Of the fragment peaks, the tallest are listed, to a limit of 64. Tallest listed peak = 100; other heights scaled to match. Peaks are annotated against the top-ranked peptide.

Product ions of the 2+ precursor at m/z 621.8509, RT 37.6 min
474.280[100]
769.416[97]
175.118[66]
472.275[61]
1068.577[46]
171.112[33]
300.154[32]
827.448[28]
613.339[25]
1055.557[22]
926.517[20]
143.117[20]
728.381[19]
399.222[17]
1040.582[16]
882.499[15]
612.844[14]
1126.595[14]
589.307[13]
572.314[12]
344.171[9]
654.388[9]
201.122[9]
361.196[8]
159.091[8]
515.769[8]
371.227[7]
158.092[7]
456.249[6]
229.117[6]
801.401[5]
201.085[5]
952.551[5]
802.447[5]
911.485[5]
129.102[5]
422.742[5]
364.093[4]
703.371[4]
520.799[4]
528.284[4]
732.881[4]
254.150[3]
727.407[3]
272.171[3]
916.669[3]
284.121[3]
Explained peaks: y1 +R at 175.118; y2 +W at 361.196; y3 +L at 474.280; y4 +D at 589.307; y6++ +VR at 422.742; y7++ +V at 472.275; y9++ +AE at 572.314; b2 +VA at 171.112; b3 +E at 300.154; b4 +V at 399.222; b6 +VR at 654.388; b7 +D at 769.416; b8 +L at 882.499; b9 +W at 1068.577; y1-NH3 at 158.092; y2-NH3 at 344.171; y5-NH3 at 728.381; y6-NH3 at 827.448; y7-NH3 at 926.517; y8-NH3 at 1055.557; y8-NH3++ at 528.284; y9-NH3 at 1126.595; a2 at 143.117; a4 at 371.227; a9 at 1040.582; precursor-H2O++ at 612.844; precursor-NH3++ at 613.339; int AE at 201.085; int EV-CO at 201.122; int EV at 229.117; immonium W at 159.091
Proposed peptide: VAEVVRDLWR 99%
Theoretical neutral mass: 1241.6881 Da
Precursor error: -0.6 ppm
Intensity explained: 91%
Cleavages seen: 8 of 9
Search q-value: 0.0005
From protein: RNA polymerase-binding transcription factor CarD (carD, A0R561)
Position in protein: 104-113
Residues the ladder does not order: V5-R6

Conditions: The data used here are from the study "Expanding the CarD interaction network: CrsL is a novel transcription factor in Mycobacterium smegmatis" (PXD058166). The material is from Mycolicibacterium smegmatis. FLAG pull-downs were used to find interaction partners of the essential transcription factor CarD and of ApeB in Mycobacterium smegmatis. Eluates from CarD-FLAG, ApeB-FLAG and untagged wild-type strains were analysed at exponential and stationary growth phase, one run each. Digestion: trypsin. Spectra were recorded on Orbitrap Fusion Lumos using HCD fragmentation.